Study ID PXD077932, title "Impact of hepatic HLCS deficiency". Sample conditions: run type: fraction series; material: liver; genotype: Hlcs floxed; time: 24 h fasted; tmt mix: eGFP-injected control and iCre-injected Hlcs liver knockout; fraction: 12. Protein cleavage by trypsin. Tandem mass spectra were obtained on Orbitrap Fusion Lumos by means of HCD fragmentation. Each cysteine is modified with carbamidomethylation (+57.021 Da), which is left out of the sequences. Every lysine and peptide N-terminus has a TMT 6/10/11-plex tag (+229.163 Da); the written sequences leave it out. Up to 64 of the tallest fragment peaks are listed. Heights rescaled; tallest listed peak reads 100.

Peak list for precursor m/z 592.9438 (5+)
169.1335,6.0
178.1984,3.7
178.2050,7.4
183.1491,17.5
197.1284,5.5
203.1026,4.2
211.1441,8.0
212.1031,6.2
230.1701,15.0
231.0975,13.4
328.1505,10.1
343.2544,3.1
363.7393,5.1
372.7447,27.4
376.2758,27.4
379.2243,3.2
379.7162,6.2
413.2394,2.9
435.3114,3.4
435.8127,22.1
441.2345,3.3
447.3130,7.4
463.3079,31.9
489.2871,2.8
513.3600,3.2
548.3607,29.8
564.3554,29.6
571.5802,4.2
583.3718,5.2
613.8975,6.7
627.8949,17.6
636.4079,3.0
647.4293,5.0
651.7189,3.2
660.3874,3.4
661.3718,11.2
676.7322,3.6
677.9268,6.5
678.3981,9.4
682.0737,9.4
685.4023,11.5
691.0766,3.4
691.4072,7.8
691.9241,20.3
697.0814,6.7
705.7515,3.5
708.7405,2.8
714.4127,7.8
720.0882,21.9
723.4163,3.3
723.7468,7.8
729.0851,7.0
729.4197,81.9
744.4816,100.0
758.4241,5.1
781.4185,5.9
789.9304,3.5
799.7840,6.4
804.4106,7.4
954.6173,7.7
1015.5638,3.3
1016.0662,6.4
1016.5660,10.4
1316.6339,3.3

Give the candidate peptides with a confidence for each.
LGIKPESAQPHRPTTNPNTSK
Estimated confidence: 99%

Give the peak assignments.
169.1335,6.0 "?"
178.1984,3.7 "?"
178.2050,7.4 "?"
183.1491,17.5 "?"
197.1284,5.5 "?"
203.1026,4.2 "int. TT"
211.1441,8.0 "?"
212.1031,6.2 "int. NP"
230.1701,15.0 "cleaved tag"
231.0975,13.4 "?"
328.1505,10.1 "?"
343.2544,3.1 "b1+"
363.7393,5.1 "?"
372.7447,27.4 "?"
376.2758,27.4 "y1+"
379.2243,3.2 "y5-H2O++"
379.7162,6.2 "y5-NH3++"
413.2394,2.9 "?"
435.3114,3.4 "?"
435.8127,22.1 "b4++"
441.2345,3.3 "?"
447.3130,7.4 "?"
463.3079,31.9 "y2+"
489.2871,2.8 "?"
513.3600,3.2 "b3+"
548.3607,29.8 "?"
564.3554,29.6 "y3+"
571.5802,4.2 "?"
583.3718,5.2 "b7-H2O++"
613.8975,6.7 "?"
627.8949,17.6 "b8++"
636.4079,3.0 "?"
647.4293,5.0 "?"
651.7189,3.2 "?"
660.3874,3.4 "y4-H2O+"
661.3718,11.2 "y4-NH3+"
676.7322,3.6 "?"
677.9268,6.5 "?"
678.3981,9.4 "y4+"
682.0737,9.4 "?"
685.4023,11.5 "?"
691.0766,3.4 "?"
691.4072,7.8 "b15+++"
691.9241,20.3 "b9++"
697.0814,6.7 "?"
705.7515,3.5 "?"
708.7405,2.8 "?"
714.4127,7.8 "?"
720.0882,21.9 "?"
723.4163,3.3 "?"
723.7468,7.8 "?"
729.0851,7.0 "?"
729.4197,81.9 "b16+++"
744.4816,100.0 "?"
758.4241,5.1 "y5-NH3+"
781.4185,5.9 "y12-NH3++"
789.9304,3.5 "y12++"
799.7840,6.4 "b18+++"
804.4106,7.4 "?"
954.6173,7.7 "?"
1015.5638,3.3 "?"
1016.0662,6.4 "?"
1016.5660,10.4 "?"
1316.6339,3.3 "?"

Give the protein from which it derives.
Cysteine and glycine-rich protein 2 (Csrp2, P97314), residues 88 to 108 (other genes whose proteins hold it: 1).

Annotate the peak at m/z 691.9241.
What appears at m/z 691.9241 is b9++, namely the first 9 residues (LGIKPESAQ), charge 2+.